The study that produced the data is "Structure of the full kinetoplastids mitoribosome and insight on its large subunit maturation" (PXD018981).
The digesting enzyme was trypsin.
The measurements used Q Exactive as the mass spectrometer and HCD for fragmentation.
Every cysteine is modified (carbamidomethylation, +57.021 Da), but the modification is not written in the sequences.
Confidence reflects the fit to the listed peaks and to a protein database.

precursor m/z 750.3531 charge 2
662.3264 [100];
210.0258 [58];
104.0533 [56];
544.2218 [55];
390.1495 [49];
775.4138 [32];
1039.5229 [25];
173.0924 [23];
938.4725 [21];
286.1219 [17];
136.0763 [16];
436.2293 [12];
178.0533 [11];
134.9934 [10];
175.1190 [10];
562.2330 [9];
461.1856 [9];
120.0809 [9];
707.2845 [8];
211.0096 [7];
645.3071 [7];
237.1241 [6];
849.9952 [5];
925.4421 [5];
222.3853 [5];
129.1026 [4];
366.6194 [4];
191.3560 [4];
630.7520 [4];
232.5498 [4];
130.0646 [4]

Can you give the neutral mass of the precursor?
In daltons, 1498.692, from (m/z − 1.00728) × 2.

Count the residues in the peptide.
Residue count: 12.

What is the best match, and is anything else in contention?
(pyro)-QFMATYLPEFNR - 99%

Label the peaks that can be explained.
662.3264 [y5], 104.0533 [imm M], 544.2218 [b5-H2O], 390.1495 [b3], 775.4138 [y6], 1039.5229 [y8], 173.0924 [internal-AT], 938.4725 [y7], 136.0763 [imm Y], 436.2293 [y3], 175.1190 [y1], 562.2330 [b5], 461.1856 [b4], 120.0809 [imm F], 707.2845 [b6-H2O]

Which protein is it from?
Large ribosomal subunit protein mL43 (LtaPh_3120200, A0A640KQ43, Leishmania tarentolae), residues 27 to 38.

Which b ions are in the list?
b3, b4 and b5.